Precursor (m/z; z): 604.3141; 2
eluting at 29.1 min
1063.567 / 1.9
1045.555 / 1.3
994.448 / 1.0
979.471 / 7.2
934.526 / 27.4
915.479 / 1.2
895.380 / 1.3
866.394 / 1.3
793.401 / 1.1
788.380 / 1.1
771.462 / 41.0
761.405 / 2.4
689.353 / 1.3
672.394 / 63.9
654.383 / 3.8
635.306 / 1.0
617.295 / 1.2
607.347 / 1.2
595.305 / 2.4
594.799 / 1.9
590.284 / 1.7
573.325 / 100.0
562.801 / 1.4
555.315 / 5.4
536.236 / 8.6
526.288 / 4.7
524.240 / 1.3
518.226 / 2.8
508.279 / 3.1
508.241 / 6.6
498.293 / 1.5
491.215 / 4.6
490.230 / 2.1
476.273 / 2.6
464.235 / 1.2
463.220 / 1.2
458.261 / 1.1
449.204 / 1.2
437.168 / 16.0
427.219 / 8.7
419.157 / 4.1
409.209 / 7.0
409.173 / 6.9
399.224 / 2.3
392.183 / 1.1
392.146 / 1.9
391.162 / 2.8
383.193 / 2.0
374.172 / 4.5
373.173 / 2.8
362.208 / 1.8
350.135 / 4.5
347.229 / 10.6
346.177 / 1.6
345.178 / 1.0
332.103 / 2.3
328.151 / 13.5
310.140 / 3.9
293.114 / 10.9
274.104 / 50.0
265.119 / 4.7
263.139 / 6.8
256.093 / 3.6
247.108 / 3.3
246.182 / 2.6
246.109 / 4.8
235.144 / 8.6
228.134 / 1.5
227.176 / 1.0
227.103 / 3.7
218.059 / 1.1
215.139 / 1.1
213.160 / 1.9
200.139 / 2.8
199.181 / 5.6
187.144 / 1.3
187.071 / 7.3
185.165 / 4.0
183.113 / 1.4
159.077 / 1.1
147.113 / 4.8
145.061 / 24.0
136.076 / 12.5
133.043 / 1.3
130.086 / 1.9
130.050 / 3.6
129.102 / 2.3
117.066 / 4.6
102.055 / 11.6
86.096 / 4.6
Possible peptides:
- SGEYVVPETVK: 99%
PTMs: none
Calculated monoisotopic mass: 1206.6132 Da
Explained intensity: 83%
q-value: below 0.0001
Ion assignments: 102.055 [imm(E)] | 117.066 [a2+] | 129.102 [y1-H2O+] | 130.086 [y1-NH3+] | 136.076 [imm(Y)] | 145.061 [b2+] | 147.113 [y1+] | 159.077 [internal GE-CO] | 187.071 [internal GE] | 227.103 [internal PE] | 235.144 [internal YV-CO] | 246.109 [a3+] | 246.182 [y2+] | 256.093 [b3-H2O+] | 263.139 [internal YV] | 265.119 [internal EY-CO] | 274.104 [b3+] | 293.114 [internal EY] | 310.140 [internal PET-H2O] | 328.151 [internal PET] | 347.229 [y3+] | 350.135 [internal GEY] | 362.208 [internal YVV] | 374.172 [internal EYV-H2O] | 392.183 [internal EYV] | 409.173 [a4+] | 419.157 [b4-H2O+] | 427.219 [internal VPET] | 437.168 [b4+] | 449.204 [internal GEYV] | 458.261 [y4-H2O+] | 476.273 [y4+] | 508.241 [a5+] | 518.226 [b5-H2O+] | 536.236 [b5+] | 555.315 [y5-H2O+] | 573.325 [y5+] | 595.305 [precursor-H2O++] | 617.295 [b6-H2O+] | 635.306 [b6+] | 654.383 [y6-H2O+] | 672.394 [y6+] | 771.462 [y7+] | 934.526 [y8+] | 1045.555 [y9-H2O+] | 1063.567 [y9+]

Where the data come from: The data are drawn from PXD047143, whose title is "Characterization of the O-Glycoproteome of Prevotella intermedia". Species sampled: Prevotella intermedia ATCC 25611 = DSM 20706. Sample details: strain: ATCC 25611. The enzyme used for digestion was trypsin. Instrument used: Orbitrap Fusion Lumos.